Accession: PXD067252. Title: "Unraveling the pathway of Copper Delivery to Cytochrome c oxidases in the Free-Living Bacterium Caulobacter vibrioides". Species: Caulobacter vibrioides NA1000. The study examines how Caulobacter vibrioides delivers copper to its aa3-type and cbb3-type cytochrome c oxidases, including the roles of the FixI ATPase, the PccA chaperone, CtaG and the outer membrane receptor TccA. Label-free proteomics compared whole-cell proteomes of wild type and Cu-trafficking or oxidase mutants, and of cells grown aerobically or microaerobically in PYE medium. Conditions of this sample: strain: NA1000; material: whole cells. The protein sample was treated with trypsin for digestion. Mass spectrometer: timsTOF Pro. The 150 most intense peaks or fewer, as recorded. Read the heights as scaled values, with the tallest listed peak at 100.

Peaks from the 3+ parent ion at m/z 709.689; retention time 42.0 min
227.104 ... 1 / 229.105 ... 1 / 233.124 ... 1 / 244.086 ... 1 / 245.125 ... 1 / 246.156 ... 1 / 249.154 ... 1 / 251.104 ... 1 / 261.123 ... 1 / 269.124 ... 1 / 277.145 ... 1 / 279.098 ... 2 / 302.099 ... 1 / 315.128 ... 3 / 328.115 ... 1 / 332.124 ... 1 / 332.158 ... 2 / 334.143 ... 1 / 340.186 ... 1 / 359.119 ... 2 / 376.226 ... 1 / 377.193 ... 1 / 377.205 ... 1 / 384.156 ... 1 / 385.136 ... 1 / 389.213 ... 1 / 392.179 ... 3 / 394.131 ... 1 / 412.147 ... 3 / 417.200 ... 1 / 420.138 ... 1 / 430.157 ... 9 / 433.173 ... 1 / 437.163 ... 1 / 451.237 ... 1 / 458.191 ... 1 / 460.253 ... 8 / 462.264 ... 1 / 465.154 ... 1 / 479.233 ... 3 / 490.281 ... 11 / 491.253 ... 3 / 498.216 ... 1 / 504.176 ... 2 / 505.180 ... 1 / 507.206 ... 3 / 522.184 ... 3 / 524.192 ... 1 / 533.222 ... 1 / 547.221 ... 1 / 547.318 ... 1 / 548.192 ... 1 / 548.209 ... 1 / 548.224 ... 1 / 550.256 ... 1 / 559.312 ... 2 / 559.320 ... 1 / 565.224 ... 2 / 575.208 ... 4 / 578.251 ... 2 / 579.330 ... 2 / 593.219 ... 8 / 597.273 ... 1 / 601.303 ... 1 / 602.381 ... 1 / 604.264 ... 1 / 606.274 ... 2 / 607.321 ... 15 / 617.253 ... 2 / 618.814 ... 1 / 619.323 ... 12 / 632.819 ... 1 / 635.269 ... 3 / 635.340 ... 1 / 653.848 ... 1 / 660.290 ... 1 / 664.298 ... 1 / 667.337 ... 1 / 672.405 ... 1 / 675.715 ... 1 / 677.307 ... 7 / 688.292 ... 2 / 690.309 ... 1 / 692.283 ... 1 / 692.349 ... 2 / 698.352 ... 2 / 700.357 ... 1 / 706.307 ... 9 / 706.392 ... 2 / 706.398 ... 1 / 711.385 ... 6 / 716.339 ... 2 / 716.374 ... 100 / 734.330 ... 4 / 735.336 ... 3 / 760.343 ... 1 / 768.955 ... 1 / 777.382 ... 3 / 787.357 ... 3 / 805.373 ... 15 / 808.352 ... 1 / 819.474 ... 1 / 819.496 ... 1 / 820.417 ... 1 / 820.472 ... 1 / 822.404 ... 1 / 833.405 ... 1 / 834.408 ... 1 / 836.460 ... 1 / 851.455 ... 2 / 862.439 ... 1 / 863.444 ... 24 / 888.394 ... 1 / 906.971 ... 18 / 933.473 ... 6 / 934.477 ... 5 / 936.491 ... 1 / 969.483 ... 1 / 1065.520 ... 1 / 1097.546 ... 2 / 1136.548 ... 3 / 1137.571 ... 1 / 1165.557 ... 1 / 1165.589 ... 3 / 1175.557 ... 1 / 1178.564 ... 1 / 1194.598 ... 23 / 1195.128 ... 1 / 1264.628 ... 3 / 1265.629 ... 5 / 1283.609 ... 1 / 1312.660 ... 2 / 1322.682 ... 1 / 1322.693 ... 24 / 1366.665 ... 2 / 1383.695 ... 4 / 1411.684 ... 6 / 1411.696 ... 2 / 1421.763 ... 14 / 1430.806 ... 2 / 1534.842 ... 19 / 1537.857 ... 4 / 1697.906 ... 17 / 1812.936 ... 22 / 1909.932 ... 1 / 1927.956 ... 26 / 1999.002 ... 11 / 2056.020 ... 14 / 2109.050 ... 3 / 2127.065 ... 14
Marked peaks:
227.10: internal PE
246.16: y2
251.10: internal DY-CO
261.12: internal PY
279.10: internal DY
302.10: internal ADD
315.13: b4
332.16: internal PYA
340.19: internal PEL
359.12: internal GADD
376.23: internal YLV
377.19: y3
392.18: internal DYL
412.15: b5-H2O
430.16: b5
460.25: internal KPYA
490.28: y4
491.25: internal DYLV
507.21: internal DDYL
565.22: a6
575.21: b6-H2O
593.22: b6
619.32: y5
632.82: b12 2+
688.29: b7-H2O
706.31: b7
711.39: y12 2+
716.37: y6
777.38: a8
787.36: b8-H2O
805.37: b8
863.44: y7
906.97: y15 2+
933.47: b9
934.48: b9 iso1
1097.55: y9
1194.60: y10
1264.63: b12
1322.69: y11
1383.70: a13
1411.68: b13
1421.76: y12
1534.84: y13
1697.91: y14
1812.94: y15
1927.96: y16
1999.00: y17
2056.02: y18
2127.07: p
Best hit: AGADDYLVKPYAFPELMAR [high]
Share of listed intensity explained: 76%; From protein: Two-component response regulator (CCNA_02845, A0A0H3CD88); Position in protein: 93-111; Observed mass: 2126.045 Da; Order not shown by the fragments: Y11-A12, A18-R19